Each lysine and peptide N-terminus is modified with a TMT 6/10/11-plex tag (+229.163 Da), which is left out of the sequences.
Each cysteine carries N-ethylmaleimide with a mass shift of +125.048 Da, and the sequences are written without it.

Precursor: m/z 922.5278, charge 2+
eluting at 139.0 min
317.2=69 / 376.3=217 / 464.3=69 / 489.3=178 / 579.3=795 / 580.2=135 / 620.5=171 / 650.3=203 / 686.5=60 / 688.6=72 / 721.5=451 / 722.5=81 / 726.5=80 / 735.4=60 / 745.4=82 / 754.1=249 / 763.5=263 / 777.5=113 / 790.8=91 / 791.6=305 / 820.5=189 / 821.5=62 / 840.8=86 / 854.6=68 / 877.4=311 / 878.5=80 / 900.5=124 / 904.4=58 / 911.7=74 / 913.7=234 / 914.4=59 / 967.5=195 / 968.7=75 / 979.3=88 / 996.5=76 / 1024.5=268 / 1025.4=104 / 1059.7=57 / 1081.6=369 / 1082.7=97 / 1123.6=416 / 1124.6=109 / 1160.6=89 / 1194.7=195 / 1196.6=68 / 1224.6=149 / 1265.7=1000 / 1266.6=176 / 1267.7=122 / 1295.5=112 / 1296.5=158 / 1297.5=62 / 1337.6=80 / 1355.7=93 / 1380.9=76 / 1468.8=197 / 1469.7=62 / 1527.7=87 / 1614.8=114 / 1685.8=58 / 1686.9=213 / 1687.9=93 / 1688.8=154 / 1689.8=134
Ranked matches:
- SFDALNFVTMLK (confidence 99%)
PTMs: only the fixed ones | Elemental formula: C80[13C]8H140N16[15N]2O22S | Calculated mass: 1843.0319 Da | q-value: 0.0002 | Neutral mass: 1843.041 Da | Residues the ladder does not order: none
Marked peaks: 376.3 y1, 489.3 y2, 620.5 y3, 721.5 y4, 820.5 y5, 967.5 y6, 1081.6 y7, 1194.7 y8, 1265.7 y9, 1380.9 y10, 1527.7 y11, 317.2 b1, 464.3 b2, 579.3 b3, 650.3 b4, 763.5 b5, 877.4 b6, 1024.5 b7, 1123.6 b8, 1224.6 b9, 1355.7 b10, 1468.8 b11, 745.4 b5-H2O, 735.4 a5, 996.5 a7, 1196.6 a9, 913.7 p-H2O++, 580.2 b3 isotope, 722.5 y4 isotope, 821.5 y5 isotope, 878.5 b6 isotope, 968.7 y6 isotope, 1025.4 b7 isotope, 1082.7 y7 isotope, 1124.6 b8 isotope, 1266.6 y9 isotope, 1469.7 b11 isotope

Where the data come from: The analysed material came from Mus musculus. Digestion protease: trypsin. Peptides were fragmented with CID and the spectra were recorded on LTQ Orbitrap Velos. Expect fragment mass errors of up to 0.5 m/z.